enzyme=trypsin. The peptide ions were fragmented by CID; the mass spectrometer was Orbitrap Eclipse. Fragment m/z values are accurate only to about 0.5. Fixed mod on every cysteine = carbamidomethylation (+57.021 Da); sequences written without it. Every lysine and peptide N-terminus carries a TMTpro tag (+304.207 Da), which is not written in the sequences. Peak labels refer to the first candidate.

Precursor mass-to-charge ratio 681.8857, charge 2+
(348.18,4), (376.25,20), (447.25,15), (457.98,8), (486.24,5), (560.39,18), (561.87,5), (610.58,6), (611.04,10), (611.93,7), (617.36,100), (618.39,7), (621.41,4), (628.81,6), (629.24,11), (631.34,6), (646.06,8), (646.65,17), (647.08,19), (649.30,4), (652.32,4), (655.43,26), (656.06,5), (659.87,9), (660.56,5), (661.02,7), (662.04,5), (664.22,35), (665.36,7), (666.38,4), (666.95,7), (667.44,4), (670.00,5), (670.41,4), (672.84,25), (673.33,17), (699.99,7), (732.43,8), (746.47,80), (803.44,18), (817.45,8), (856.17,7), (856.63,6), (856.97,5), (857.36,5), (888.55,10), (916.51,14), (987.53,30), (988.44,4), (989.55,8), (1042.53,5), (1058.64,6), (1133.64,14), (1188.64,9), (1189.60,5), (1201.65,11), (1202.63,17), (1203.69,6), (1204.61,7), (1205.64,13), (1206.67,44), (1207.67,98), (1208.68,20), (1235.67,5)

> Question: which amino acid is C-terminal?
R, that is, arginine.

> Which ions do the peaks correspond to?
617.36  y6
732.43  y7 +D
803.44  y8 +A
916.51  y9 +I
987.53  y10 +A
376.25  b1 +A
447.25  b2 +A
560.39  b3 +I
631.34  b4 +A
746.47  b5 +D
817.45  b6 +A
888.55  b7 +A
989.55  b8 +T
1188.64  b10 +AQ
1042.53  b9-H2O
672.84  p-H2O(2+)
618.39  y6+i
988.44  y10+i
1189.60  b10+i

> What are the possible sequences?
1. AAIADAATAQR, high

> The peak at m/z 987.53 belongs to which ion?
Identity of m/z 987.53: y10 - the last 10 residues (AIADAATAQR), charge 1+.